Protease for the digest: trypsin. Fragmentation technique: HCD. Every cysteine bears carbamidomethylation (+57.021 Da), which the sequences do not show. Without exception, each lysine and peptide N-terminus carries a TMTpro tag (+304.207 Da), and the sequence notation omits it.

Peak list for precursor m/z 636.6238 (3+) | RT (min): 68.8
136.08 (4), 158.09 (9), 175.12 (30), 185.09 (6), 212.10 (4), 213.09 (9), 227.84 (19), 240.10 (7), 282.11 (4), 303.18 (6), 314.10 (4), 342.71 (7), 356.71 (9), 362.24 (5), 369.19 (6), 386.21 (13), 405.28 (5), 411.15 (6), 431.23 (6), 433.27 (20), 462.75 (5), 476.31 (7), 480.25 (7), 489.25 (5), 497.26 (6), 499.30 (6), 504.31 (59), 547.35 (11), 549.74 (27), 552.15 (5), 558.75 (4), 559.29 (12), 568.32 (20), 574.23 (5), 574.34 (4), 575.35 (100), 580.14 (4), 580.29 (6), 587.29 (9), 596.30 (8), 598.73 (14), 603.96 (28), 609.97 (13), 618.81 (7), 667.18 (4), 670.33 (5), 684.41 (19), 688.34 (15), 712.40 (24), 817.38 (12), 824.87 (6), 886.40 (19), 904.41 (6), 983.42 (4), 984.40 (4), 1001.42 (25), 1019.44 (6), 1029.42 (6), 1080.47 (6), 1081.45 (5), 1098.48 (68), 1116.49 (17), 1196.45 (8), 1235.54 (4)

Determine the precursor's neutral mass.
That works out to 1906.850 Da: (m/z − 1.00728) × 3.

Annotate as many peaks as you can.
m/z 175.12: y1 +R
m/z 303.18: y2 +Q
m/z 431.23: y3 +Q
m/z 559.29: y4 +Q
m/z 688.34: y5 +E
m/z 817.38: y6 +E
m/z 1196.45: y9 +PDS(ph)
m/z 598.73: y9^2
m/z 362.24: b1 +G
m/z 433.27: b2 +A
m/z 504.31: b3 +A
m/z 575.35: b4 +A
m/z 712.40: b5 +H
m/z 356.71: b5^2
m/z 462.75: b7^2 +PD
m/z 158.09: y1-NH3
m/z 670.33: y5-H2O
m/z 886.40: y7-H3PO4
m/z 1001.42: y8-H3PO4
m/z 1098.48: y9-H3PO4
m/z 549.74: y9-H3PO4^2
m/z 1235.54: y10-H3PO4
m/z 497.26: b8-H3PO4^2
m/z 405.28: a2
m/z 476.31: a3
m/z 547.35: a4
m/z 684.41: a5
m/z 603.96: prec-H3PO4^3
m/z 185.09: internal PD-CO
m/z 213.09: internal PD

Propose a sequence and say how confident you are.
GAAAHPDS(ph)EEQQQR [99%]

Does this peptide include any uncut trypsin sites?
None were missed.

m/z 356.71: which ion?
m/z 356.71, ion b5^2, the first 5 residues (GAAAH), charge 2+.